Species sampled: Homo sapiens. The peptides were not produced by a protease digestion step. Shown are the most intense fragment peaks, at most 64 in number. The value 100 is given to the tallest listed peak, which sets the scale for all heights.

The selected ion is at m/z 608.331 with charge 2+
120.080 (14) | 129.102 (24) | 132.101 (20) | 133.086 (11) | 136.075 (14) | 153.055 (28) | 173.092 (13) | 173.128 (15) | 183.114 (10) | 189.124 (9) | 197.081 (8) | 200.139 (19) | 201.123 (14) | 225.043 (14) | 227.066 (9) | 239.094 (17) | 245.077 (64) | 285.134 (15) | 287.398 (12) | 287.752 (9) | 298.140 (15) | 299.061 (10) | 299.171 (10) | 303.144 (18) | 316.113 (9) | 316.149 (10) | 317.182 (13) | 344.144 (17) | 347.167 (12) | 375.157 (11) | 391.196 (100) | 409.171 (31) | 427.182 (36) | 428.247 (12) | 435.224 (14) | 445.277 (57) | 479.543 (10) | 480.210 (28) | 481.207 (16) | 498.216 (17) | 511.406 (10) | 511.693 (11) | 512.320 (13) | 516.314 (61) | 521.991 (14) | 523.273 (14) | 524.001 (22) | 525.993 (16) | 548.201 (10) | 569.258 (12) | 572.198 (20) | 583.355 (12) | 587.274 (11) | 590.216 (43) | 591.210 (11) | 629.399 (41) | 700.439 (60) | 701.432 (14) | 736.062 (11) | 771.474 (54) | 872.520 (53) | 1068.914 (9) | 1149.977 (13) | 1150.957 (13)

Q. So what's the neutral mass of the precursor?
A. Applying (m/z − 1.00728) × 2 yields 1214.647 Da.

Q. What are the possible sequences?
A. EDVTAALAKQGL (confidence 99%)

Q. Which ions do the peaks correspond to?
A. [(132.101, "y_1"), (173.092, "int. TA"), (173.128, "int. VT-CO"), (183.114, "int. VT-H2O"), (189.124, "y_2"), (200.139, "int. AK"), (201.123, "int. VT"), (227.066, "b_2-H2O"), (245.077, "b_2"), (299.171, "y_3-H2O"), (316.149, "a_3"), (317.182, "y_3"), (344.144, "b_3"), (427.182, "b_4-H2O"), (428.247, "y_4-NH3"), (445.277, "y_4"), (498.216, "b_5-H2O"), (516.314, "y_5"), (569.258, "b_6-H2O"), (629.399, "y_6"), (700.439, "y_7"), (771.474, "y_8"), (872.520, "y_9")]

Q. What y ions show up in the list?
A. y1, y2, y3, y4, y5, y6, y7, y8 and y9.